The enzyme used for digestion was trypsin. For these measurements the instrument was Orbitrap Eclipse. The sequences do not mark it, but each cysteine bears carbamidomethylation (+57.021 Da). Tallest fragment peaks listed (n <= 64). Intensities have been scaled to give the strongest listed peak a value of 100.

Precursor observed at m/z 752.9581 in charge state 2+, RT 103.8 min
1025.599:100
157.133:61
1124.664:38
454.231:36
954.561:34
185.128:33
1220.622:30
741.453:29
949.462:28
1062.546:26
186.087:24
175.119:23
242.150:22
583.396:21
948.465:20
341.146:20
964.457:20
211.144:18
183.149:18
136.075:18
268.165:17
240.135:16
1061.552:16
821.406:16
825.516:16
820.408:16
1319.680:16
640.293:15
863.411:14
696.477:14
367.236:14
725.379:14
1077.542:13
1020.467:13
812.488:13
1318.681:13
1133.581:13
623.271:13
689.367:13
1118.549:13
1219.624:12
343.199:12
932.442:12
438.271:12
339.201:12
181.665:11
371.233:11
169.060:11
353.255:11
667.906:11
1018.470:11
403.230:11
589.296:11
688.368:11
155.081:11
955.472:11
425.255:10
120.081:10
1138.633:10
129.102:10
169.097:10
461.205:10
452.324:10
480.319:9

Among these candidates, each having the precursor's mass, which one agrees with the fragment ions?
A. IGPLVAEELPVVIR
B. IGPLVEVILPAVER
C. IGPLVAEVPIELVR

Option: A; peptide: IGPLVAEELPVVIR. The b and y ion matches total 10 for A, 7 for B and 8 for C.

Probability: 99%
Fragment ions: 1025.599 -> y(9), 1124.664 -> y(10), 954.561 -> y(8), 175.119 -> y(1), 583.396 -> y(5), 268.165 -> b(3), 825.516 -> y(7), 696.477 -> y(6), 367.236 -> int. GPLV, 667.906 -> y(12)^2, 452.324 -> a(5), 480.319 -> b(5)
Looks chimeric with: ANYPAEYMAGLLTSVGDDKDK (3+, m/z 753.36): 186.087 -> b(2), 863.411 -> y(8), 964.457 -> y(9), 1077.542 -> y(10), 1318.681 -> y(13)